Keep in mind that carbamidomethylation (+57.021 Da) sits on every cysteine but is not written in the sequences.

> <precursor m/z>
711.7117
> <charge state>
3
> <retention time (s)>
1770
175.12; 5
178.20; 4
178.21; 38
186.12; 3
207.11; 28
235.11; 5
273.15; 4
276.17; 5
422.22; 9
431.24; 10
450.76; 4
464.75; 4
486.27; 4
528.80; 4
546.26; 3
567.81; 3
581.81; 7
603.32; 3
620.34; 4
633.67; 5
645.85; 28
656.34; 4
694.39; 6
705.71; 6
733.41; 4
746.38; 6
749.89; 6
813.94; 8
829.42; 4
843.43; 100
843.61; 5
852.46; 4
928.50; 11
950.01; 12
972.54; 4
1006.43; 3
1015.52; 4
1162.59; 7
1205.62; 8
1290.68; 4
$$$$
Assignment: SFSGKKGHVSFKPSLDQQR - 99%
PTMs: none
Elemental formula: C94H149N29O28
Error: +0.3 ppm
Backbone bonds with an ion: 12 of 18
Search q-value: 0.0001
Measured neutral mass: 2132.113 Da
Order taken from the database: S1-F2, S3-K5, G7-H8, S14-L15
Identified fragments: y1 at 175.12; int GK at 186.12; a2 at 207.11; b2 at 235.11; int SGK at 273.15; int FK at 276.17; y7(2+) at 422.22; y3 at 431.24; b9(2+) at 464.75; y8(2+) at 486.27; y4 at 546.26; b11(2+) at 581.81; y10(2+) at 603.32; y17(3+) at 633.67; b12(2+) at 645.85; parent-18(3+) at 705.71; y6 at 746.38; y13(2+) at 749.89; y14(2+) at 813.94; b8 at 829.42; y7 at 843.43; b9 at 928.50; y17(2+) at 950.01; b10 at 1015.52; b11 at 1162.59; y10 at 1205.62; b12 at 1290.68

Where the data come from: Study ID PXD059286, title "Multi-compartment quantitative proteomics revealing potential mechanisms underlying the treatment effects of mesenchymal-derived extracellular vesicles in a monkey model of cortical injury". The sample comes from Macaca mulatta. The sample: material: depleted plasma; health: cortical injury of primary motor cortex; time: 14 days after injury (before second infusion). The protease used was trypsin. The instrument in this experiment was Orbitrap Fusion Lumos; ions were fragmented by HCD.